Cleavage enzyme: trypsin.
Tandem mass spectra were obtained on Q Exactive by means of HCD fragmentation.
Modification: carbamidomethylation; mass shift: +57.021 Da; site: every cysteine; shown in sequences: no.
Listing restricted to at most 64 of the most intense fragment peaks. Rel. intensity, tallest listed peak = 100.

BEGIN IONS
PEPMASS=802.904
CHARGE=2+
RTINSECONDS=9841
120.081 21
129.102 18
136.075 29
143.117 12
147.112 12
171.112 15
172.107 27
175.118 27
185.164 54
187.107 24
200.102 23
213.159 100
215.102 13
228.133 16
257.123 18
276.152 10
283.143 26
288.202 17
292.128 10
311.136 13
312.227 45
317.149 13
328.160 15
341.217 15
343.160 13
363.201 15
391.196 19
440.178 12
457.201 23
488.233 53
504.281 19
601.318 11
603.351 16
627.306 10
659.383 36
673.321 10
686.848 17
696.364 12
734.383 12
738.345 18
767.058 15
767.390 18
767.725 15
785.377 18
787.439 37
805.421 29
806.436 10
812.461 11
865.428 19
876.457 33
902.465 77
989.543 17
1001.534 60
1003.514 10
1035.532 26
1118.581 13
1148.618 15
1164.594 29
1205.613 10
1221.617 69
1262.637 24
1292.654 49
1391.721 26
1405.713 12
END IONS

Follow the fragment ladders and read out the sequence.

Precursor m/z 802.904, charge 2+, neutral mass 1603.793 Da.

y series, C-terminal end first, starting from the mass of water plus a proton (19.018):
y1 175.118: +156.100 = R
y2 288.202: +113.084 = L/I
y? 734.383: +446.181 = an unread stretch
y? 805.421: +71.038 = A
y? 876.457: +71.036 = A
y? 989.543: +113.086 = L/I
y? 1118.581: +129.038 = E
y? 1205.613: +87.032 = S
y? 1262.637: +57.024 = G
What is left from the last y ion to MH+: 342.16 = possibly R + W

b series from the N-terminal end, starting value H+ (1.007):
b2 215.102: +214.095 = possibly D + V
b3 343.160: +128.058 = Q

So far the sequence reads [214.095]QGSELAA[446.181]LR, with masses in place of the unread parts. I and L are not distinguished.

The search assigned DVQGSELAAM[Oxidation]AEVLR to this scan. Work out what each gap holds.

214.095: DV, 214.095 by calculation
446.181: M[Oxidation]AEV, 446.184 by calculation
Calculated mass 1603.788 Da; observed 1603.793 Da.

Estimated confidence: fairly high, 90%
Interpreted peaks:
- y1, 175.118
- a2, 187.107
- b2, 215.102
- y2, 288.202
- b3, 343.160
- y13-H2O 2+, 686.848
- y6, 734.383
- y7, 805.421
- y8-CH4SO, 812.461
- y8, 876.457
- y9, 989.543
- y10, 1118.581
- y11, 1205.613
- y12, 1262.637